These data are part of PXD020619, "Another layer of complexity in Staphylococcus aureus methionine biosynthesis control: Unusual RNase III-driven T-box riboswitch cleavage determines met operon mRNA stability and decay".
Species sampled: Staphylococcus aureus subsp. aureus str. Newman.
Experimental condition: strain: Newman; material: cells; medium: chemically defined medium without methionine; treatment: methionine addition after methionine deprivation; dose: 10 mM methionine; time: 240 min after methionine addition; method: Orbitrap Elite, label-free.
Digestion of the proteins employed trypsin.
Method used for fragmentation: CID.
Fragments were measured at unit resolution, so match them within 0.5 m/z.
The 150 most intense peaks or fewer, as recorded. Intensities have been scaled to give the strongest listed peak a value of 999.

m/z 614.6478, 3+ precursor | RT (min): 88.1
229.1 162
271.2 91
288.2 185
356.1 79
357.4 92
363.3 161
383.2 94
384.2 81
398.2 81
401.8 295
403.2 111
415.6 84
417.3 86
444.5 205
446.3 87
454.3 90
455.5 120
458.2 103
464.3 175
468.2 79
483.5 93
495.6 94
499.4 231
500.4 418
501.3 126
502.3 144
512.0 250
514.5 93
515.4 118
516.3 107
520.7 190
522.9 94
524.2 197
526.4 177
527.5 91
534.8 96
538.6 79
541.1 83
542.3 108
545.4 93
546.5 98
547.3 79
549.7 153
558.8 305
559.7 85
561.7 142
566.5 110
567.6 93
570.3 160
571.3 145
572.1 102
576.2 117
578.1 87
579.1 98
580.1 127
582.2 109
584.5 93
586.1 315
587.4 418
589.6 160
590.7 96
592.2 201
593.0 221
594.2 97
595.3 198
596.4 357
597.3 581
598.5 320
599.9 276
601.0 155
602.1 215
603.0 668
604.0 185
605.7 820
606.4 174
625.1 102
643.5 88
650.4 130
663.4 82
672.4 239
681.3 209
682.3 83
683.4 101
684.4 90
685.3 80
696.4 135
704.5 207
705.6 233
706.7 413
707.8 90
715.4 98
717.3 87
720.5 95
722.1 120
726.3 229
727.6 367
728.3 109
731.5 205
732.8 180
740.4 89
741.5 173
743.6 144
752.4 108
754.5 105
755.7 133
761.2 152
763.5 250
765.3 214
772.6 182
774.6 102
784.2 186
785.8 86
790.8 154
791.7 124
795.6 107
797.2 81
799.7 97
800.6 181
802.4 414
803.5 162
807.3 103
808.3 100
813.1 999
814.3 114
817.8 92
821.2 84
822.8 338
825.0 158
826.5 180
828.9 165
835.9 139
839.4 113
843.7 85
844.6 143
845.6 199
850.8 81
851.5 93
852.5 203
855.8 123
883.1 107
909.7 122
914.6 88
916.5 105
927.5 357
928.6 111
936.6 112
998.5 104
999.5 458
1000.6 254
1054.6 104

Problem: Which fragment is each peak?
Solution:
ion	m/z
y3	363.3
y6	726.3
y8	927.5
y8++	464.3
y12++	672.4
b5	499.4
b8	802.4
b8++	401.8
b10++	515.4
b11++	558.8
b14++	740.4
b8 13C	803.5
y8 13C	928.6

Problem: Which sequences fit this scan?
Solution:
- DKAAITMAINSLSYSEK, 0.99

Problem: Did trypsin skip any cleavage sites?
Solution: 1 found, after K2.

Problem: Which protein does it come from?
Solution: Global transcriptional regulator CodY (codY, A6QGF5), residues 168 to 184.